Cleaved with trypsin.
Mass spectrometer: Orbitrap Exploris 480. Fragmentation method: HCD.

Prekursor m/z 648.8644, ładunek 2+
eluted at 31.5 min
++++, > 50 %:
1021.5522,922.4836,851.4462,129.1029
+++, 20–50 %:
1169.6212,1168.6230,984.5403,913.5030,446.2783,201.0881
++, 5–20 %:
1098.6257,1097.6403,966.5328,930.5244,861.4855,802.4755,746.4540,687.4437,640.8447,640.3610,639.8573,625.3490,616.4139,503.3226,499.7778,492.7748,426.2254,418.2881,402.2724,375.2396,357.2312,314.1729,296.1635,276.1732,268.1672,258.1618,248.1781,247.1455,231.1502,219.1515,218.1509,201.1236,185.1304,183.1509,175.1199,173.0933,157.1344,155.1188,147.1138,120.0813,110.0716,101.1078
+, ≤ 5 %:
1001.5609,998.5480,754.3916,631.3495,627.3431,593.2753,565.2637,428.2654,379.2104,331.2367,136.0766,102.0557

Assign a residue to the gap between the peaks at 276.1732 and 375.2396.
The step is 99.0664; valine (V) has residue mass 99.0684 and matches it.

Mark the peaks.
101.1078 a1, 102.0557 imm E, 120.0813 imm F, 175.1199 y1, 219.1515 internal FV-28, 247.1455 internal FV, 248.1781 a2, 258.1618 b2-18, 268.1672 internal VAP, 276.1732 b2, 357.2312 b3-18, 375.2396 b3, 379.2104 y3, 426.2254 y7^2, 428.2654 b4-18, 446.2783 b4, 625.3490 y5, 639.8573 prec-18^2, 754.3916 y6, 851.4462 y7, 922.4836 y8, 1021.5522 y9, 1168.6230 y10, 1169.6212 y10 M+1

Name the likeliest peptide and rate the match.
KFVAPEFVFGR
Estimated probability: 99%
Other candidates: n/a

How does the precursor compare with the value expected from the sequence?
The expected m/z is 648.8586, making the error +8.9 ppm.

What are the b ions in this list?
b2, b3 and b4.